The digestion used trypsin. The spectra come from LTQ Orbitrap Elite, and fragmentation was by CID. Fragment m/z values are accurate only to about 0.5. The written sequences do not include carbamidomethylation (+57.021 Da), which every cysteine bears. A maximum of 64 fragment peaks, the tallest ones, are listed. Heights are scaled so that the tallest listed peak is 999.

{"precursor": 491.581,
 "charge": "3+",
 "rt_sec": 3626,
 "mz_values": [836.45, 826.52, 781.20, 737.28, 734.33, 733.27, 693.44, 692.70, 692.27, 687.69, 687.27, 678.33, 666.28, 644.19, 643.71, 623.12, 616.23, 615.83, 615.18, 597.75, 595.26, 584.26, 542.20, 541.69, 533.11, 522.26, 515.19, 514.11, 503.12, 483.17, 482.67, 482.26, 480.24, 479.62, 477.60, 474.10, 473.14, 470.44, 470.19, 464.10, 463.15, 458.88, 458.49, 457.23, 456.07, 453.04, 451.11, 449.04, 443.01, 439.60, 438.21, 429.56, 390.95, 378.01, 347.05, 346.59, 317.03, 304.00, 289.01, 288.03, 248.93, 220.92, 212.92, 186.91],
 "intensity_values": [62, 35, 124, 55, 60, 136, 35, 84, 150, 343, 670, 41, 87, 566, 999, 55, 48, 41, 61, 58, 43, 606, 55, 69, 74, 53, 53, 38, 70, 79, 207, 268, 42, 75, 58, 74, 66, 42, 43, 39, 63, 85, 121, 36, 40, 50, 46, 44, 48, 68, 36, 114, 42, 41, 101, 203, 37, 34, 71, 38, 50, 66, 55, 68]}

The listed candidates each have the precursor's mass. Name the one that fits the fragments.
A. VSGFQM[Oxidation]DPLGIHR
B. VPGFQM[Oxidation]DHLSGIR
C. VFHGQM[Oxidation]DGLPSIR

Answer: A
Matched b and y ion counts: 14 for A, 3 for B and 4 for C.

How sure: almost certain
Fragment assignments: y11++ at 643.71 | y12++ at 687.27 | y4 at 482.26 | y6++ at 346.59 | y6 at 692.27 | b7 at 781.20 | y12+++ at 458.49 | y11+++ at 429.56 | b6 at 666.28 | y5 at 595.26